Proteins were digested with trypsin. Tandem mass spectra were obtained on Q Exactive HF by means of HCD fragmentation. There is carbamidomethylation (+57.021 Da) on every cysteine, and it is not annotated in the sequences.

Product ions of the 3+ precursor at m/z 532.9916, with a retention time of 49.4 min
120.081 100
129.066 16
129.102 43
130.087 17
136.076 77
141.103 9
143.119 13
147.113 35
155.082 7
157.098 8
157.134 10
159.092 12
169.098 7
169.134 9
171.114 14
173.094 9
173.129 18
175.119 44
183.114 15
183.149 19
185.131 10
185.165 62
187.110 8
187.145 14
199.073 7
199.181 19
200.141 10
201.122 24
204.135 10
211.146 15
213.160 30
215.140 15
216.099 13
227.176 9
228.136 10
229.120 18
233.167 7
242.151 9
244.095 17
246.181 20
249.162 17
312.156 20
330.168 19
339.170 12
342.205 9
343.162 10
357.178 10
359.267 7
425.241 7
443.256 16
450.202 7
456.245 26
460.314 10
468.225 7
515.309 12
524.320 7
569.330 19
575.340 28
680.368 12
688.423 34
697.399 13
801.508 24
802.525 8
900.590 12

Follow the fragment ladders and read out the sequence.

Precursor m/z 532.9916, charge 3+, neutral mass 1595.953 Da.

Reading from the C-terminal end, the y series starts at water plus a proton (19.018):
y1 147.113: +128.095 = K
y2 246.181: +99.068 = V
y3 359.267: +113.086 = L/I
y4 460.314: +101.047 = T
y5 575.340: +115.026 = D
y6 688.423: +113.083 = L/I
y7 801.508: +113.085 = L/I
y8 900.590: +99.082 = V
What remains between the final y ion and the whole peptide (MH+)? 696.37 = residues left unassigned

In the b series, reading runs from the N-terminus and begins at a proton (1.007):
b2 213.160: +212.153 = a gap consistent with L/I + V
b3 342.205: +129.045 = E
b4 456.245: +114.040 = N
b5 569.330: +113.085 = L/I
b6 697.399: +128.069 = Q

These singly charged ions give only part of the sequence: {212.153}ENLQVLLDTLVK. Any L could be I.

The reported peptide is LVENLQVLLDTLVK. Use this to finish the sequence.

LV accounts for the 212.153 gap (calc. 212.152).
Calculated mass 1595.950 Da; observed 1595.953 Da.

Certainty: 99%
Annotation: y1 147.113; y2 246.181; y3 359.267; y4 460.314; y5 575.340; y6 688.423; y7 801.508; y8 900.590; b2 213.160; b3 342.205; b4 456.245; b5 569.330; b6 697.399; y1-H2O 129.102; y1-NH3 130.087; b6-NH3 680.368; a2 185.165; internal LDT-H2O 312.156; internal LDT 330.168; internal VEN 343.162; internal ENL 357.178